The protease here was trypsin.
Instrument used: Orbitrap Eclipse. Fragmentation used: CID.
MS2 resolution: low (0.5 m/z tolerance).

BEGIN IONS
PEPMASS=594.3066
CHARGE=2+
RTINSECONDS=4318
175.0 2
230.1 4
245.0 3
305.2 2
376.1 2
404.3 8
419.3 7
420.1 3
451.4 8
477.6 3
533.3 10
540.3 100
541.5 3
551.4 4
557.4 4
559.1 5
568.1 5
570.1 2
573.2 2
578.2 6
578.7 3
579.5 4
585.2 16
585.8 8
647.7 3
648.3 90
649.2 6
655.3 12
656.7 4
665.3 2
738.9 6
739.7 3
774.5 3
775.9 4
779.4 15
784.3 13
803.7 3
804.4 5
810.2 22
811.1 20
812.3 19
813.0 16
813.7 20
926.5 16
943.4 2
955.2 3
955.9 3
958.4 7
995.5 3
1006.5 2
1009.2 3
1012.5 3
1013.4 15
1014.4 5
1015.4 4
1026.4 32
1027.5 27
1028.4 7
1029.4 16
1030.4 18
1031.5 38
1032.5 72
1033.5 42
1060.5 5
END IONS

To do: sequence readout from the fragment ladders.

For precursor m/z 594.3066 and charge 2+: neutral mass 1186.599 Da.

y series, C-terminal end first, starting from the mass of water plus a proton (19.018):
y1 175.0: +156.0 = R
y? 540.3: +365.3 = an unread stretch
y? 655.3: +115.0 = D
y? 784.3: +129.0 = E
The last y ion falls 403.3 short of MH+, which corresponds to V with the terminal +304.21

Stepping through the b ions from the N-terminus, beginning from a proton (1.007):
b1 404.3: +403.3 = V with the terminal +304.21
b2 533.3: +129.0 = E
b3 648.3: +115.0 = D
b4 779.4: +131.1 = M
b5 926.5: +147.1 = F
b6 1013.4: +86.9 = S
Interval from the last b ion to the full peptide (MH+ less H2O): 156.2 = R

The peptide comes out as [TMTpro]-VEDMFSR, calculated mass 1186.598 Da.

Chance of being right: 99%
Explained peaks: 175.0 (y1), 404.3 (b1), 533.3 (b2), 540.3 (y4), 541.5 (y4 iso1), 585.2 (p-H2O²⁺), 648.3 (b3), 649.2 (b3 iso1), 655.3 (y5), 779.4 (b4), 784.3 (y6), 926.5 (b5), 995.5 (b6-H2O), 1013.4 (b6), 1014.4 (b6 iso1)